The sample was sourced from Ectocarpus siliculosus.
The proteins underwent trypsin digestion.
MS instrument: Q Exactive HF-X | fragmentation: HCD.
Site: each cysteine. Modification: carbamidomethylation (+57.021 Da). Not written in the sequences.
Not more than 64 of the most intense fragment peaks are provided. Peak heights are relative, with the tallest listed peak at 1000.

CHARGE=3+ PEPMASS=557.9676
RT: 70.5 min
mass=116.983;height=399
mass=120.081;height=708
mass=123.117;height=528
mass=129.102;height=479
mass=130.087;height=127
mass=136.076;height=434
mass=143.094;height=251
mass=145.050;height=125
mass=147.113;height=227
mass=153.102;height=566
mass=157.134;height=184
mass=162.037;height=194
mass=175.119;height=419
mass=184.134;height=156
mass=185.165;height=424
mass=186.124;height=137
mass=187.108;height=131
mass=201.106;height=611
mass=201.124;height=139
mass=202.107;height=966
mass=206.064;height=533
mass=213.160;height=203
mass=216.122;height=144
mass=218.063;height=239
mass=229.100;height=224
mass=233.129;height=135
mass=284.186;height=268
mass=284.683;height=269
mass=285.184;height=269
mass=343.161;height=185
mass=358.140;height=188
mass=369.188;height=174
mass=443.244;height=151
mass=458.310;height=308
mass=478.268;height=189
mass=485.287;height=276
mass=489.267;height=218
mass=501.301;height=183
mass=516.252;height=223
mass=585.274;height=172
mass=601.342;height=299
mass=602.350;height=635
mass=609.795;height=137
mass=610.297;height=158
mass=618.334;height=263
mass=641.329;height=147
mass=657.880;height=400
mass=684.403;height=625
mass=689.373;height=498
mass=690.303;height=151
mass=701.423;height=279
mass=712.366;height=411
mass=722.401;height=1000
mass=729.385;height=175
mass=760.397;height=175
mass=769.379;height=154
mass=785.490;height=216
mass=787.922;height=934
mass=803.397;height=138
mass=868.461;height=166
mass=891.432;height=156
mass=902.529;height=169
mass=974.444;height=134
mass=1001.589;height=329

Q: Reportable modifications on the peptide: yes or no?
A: None.

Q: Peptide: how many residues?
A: 14 residues.

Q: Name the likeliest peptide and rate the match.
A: PMEIVFRDPELLGR [high]

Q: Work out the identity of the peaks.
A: Imm-F 120.081; y1 175.119; a2 201.106; b2 229.100; b3 358.140; internal RDP 369.188; y4 458.310; y8^2 478.268; internal EIVF 489.267; y10^2 601.342; y11^2 657.880; y6 684.403; b12-17^2 712.366; y12^2 722.401; y13^2 787.922

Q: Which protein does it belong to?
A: peptidylprolyl isomerase (Esi_0076_0106, D8LST8), residues 252 to 265.

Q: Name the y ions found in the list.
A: y1, y4, y6, y8, y10, y11, y12 and y13.

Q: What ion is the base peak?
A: m/z 722.401 is labelled y12^2, which refers to the last 12 residues (EIVFRDPELLGR), charge 2+.

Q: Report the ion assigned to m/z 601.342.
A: The identity of the m/z 601.342 peak is y10^2: the last 10 residues (VFRDPELLGR), charge 2+.